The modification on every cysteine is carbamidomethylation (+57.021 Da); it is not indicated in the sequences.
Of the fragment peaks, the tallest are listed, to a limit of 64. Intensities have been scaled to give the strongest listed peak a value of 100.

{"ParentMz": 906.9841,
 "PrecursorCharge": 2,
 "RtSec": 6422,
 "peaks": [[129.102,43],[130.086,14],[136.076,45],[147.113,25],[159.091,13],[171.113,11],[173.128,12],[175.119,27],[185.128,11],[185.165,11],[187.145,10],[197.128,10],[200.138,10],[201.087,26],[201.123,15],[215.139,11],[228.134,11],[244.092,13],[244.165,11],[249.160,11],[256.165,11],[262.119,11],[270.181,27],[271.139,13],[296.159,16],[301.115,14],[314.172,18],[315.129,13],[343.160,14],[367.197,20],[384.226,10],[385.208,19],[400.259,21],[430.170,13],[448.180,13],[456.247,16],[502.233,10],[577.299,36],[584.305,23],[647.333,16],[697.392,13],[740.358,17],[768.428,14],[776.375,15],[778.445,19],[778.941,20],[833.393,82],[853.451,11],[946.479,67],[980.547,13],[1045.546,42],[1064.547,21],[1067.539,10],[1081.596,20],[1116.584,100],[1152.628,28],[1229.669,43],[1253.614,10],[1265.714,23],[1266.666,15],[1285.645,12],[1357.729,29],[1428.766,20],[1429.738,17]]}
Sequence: EALAAQIAVIGENMNIR, very strong
Mods: none
Calculated mass: 1811.9564 Da
Explained intensity: 55%
Cleavages seen: 12 of 16
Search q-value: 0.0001
Precursor neutral mass: 1811.954 Da
Order not fixed by the main ion series: E1-A2, N13-I16
Peak assignments: 171.113 AV internal; 175.119 y1; 185.128 AL internal; 200.138 NI-CO internal; 201.087 b2; 228.134 NI internal; 244.092 EN internal; 256.165 ALA internal; 270.181 VIG internal; 271.139 AAQ internal; 296.159 b3-H2O; 301.115 GEN internal; 314.172 b3; 367.197 b4-H2O; 384.226 LAAQ internal; 385.208 b4; 456.247 b5; 584.305 b6; 647.333 y5; 697.392 b7; 768.428 b8; 776.375 y6; 833.393 y7; 946.479 y8; 1045.546 y9; 1116.584 y10; 1229.669 y11; 1357.729 y12; 1428.766 y13

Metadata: Protein cleavage by trypsin.